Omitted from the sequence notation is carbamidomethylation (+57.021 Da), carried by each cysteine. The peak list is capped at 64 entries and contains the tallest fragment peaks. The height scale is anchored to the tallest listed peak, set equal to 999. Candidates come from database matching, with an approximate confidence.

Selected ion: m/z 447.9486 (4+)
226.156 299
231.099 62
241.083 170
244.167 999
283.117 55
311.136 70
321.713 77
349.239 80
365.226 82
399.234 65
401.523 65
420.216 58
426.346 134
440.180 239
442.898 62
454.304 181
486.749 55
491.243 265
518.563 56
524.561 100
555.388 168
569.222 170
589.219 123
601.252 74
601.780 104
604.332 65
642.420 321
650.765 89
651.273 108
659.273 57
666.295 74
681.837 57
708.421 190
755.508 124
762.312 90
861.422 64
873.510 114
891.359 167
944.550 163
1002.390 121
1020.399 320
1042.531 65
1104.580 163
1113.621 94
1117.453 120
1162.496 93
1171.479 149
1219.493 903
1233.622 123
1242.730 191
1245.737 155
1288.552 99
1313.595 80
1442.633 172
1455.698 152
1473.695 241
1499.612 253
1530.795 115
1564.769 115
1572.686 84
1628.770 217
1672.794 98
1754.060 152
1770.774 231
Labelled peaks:
244.167  y2
454.304  y4
1042.531  y9
601.780  y10^2
401.523  y10^3
226.156  y2-H2O
873.510  y8-H3PO4
944.550  y9-H3PO4
1104.580  y10-H3PO4
1233.622  y11-H3PO4
1313.595  y11-H2O
1442.633  y12-H2O
681.837  y12-H3PO4^2
311.136  b3-H2O
440.180  b4-H2O
569.222  b5-H2O
Peptide matches:
- QAEEECAHRGS(ph)PLPK: 99%
Calculated mass: 1787.7662 Da
Intensity explained: 31%
Bonds covered: 4 of 14
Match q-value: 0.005
Protein's organism: Homo sapiens
Residues the ladder does not order: Q1-E5, A7-S11, P12-L13, P14-K15

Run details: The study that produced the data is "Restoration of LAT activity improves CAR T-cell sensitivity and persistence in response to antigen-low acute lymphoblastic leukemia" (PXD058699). Sample: Homo sapiens. Proteins were digested with trypsin. Instrument | Q Exactive HF-X. Multiply charged fragments may be listed at their singly charged m/z, since the data were charge-deconvoluted.